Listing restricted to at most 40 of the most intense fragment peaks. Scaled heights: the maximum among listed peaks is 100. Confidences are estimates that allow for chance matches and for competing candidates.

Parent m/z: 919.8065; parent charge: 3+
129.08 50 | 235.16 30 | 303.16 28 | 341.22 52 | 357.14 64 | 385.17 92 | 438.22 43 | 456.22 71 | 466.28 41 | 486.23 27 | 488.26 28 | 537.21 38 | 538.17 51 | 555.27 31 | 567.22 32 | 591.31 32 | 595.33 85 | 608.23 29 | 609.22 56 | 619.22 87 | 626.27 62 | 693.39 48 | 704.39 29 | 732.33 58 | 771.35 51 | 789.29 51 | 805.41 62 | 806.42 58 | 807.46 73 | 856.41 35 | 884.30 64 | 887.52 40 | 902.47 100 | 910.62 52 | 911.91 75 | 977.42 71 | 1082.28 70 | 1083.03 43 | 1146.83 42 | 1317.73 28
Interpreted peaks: {"488.26": "y4", "1317.73": "y12", "977.42": "y18++", "1082.28": "y20++ +PL", "1146.83": "y21++ +E", "466.28": "b4", "595.33": "b5 +E", "805.41": "b7 +PL", "902.47": "b8 +P", "538.17": "b15+++", "129.08": "y1-H2O"}
Likeliest peptide: SLQHEPLPDKPVVNGTLADEENLNK, fairly high, 90%
Modified residues: none
Monoisotopic mass: 2756.3981 Da
Precursor error: -0.2 ppm
Bonds covered: 7 of 24
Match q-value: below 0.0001
Neutral mass: 2756.398 Da

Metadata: The origin of the sample is Xenopus laevis. The sample: material: egg extract; extract: biotinylated H3.3 N-terminal tail peptide pull-down, streptavidin beads. Protease for the digest: trypsin. Tandem mass spectra were obtained on Orbitrap Fusion by means of HCD fragmentation. The fragment scans are low resolution (about ±0.5 m/z).